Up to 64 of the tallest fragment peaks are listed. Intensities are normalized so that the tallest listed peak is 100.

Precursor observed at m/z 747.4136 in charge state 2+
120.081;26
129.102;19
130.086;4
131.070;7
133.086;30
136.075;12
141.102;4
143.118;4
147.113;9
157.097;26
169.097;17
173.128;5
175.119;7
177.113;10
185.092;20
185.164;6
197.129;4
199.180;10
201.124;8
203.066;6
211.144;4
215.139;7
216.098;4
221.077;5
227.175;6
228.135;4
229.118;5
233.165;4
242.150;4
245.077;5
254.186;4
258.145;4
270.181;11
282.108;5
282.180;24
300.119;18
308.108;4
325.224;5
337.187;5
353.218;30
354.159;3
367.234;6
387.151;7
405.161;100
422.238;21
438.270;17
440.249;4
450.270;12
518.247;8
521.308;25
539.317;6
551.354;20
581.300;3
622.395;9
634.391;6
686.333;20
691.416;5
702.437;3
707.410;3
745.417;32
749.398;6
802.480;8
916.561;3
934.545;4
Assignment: [+43.0058]-LLPALASVPALPSDS
Certainty: highly likely
Next best: none
Mods: carbamylation on the N-terminus; Molecular formula: C67H112N16O22; Monoisotopic mass: 1492.8137 Da; Error: -0.7 ppm; Intensity explained: 49%; Backbone bonds with an ion: 11 of 14; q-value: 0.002; Measured neutral mass: 1492.813 Da; Residues the ladder does not order: S7-V8, P9-A10, D14-S15
Peak labels: a1 129.102; b1 157.097; y2-H2O 203.066; y2 221.077; internal ASV 258.145; b2 270.181; internal PSD-H2O 282.108; internal LPA 282.180; internal PSD 300.119; y3 308.108; internal PALA 353.218; b3 367.234; y4-H2O 387.151; y4 405.161; b4 438.270; internal PALAS 440.249; y5 518.247; internal PALASV 539.317; b5 551.354; b6 622.395; y7 686.333; b7-H2O 691.416

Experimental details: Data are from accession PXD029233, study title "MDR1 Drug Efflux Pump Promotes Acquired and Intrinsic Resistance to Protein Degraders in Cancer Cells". The sample analysed here came from Homo sapiens. Sample details: strain: SUM159; material: cancer cells; resistance: MZ1-resistant; extract: total proteome. The proteins were cleaved with trypsin. Fragmentation used: HCD.